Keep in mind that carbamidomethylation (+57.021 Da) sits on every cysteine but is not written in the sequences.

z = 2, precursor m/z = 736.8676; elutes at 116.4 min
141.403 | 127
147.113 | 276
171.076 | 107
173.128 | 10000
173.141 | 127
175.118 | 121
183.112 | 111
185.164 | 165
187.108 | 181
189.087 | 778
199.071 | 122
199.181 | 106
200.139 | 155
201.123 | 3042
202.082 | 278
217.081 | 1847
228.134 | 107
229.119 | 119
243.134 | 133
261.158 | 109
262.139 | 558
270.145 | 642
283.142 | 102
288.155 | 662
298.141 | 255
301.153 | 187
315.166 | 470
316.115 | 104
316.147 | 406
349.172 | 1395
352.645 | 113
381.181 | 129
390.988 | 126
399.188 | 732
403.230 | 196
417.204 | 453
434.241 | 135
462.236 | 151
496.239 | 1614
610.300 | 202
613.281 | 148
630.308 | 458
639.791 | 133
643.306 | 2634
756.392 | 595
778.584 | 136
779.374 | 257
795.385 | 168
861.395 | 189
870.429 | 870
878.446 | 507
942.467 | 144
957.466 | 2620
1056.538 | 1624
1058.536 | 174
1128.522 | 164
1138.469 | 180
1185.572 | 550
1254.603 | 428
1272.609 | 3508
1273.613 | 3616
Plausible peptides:
  TVSEVSNIFFSDK (confidence 99%)
Mods: none | Intensity explained: 89% | Backbone bonds with an ion: 11 of 12 | Protein match: Tetratricopeptide repeat protein (B9G79_18020, A0A1Z3NCX8) | Residues: 75-87 | Observed mass: 1471.721 Da | Order not fixed by the main ion series: T1-V2
Annotation: 147.113 = y1; 173.128 = a2; 183.112 = b2-H2O; 187.108 = internal VS; 189.087 = internal SE-CO; 199.071 = internal SE-H2O; 200.139 = internal NI-CO; 201.123 = b2; 202.082 = internal SN; 217.081 = internal SE; 228.134 = internal NI; 229.119 = internal EV; 261.158 = internal IF; 262.139 = y2; 270.145 = b3-H2O; 283.142 = internal VSN-H2O; 288.155 = b3; 298.141 = internal VSE-H2O; 301.153 = internal VSN; 315.166 = internal SNI; 316.147 = internal VSE; 349.172 = y3; 399.188 = b4-H2O; 462.236 = internal SNIF; 496.239 = y4; 643.306 = y5; 756.392 = y6; 870.429 = y7; 957.466 = y8; 1056.538 = y9; 1185.572 = y10; 1254.603 = y11-H2O; 1272.609 = y11; 1273.613 = y11 13C

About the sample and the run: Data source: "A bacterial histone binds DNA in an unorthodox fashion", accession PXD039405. Sample conditions: organism: Bdellovibrio bacteriovorus; material: cells; extract: whole cell extract; method: Q Exactive, HCD, 120 min gradient. Proteins were subjected to digestion with trypsin. Fragmentation = HCD.